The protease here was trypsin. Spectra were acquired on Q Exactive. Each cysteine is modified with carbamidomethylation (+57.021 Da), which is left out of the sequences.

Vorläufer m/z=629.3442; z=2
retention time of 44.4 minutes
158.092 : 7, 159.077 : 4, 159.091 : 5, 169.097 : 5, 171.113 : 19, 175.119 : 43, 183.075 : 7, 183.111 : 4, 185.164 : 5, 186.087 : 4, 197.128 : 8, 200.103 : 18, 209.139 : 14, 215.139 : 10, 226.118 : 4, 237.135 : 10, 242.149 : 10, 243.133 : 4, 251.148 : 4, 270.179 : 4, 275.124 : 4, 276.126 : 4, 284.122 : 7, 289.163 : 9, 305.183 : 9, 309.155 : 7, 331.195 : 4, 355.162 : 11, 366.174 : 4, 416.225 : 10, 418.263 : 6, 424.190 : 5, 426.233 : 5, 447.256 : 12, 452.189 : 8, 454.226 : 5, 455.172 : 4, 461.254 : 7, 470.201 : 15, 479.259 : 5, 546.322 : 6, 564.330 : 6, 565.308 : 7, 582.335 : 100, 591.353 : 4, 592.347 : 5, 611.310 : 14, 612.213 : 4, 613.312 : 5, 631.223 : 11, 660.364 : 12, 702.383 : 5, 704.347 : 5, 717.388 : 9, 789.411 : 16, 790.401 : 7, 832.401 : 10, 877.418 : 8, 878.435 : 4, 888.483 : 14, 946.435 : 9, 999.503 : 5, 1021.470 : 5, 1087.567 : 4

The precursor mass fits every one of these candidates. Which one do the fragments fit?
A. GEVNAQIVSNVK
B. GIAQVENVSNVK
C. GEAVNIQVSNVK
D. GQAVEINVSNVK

The answer is B, GIAQVENVSNVK. Number of matched b and y ions: 2 for A, 8 for B, 2 for C and 4 for D.

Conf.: near certain
Annotation: {"171.113": "b2", "789.411": "y7", "888.483": "y8", "447.256": "y4", "660.364": "y6", "242.149": "b3", "546.322": "y5", "999.503": "y9-NH3", "1087.567": "y10"}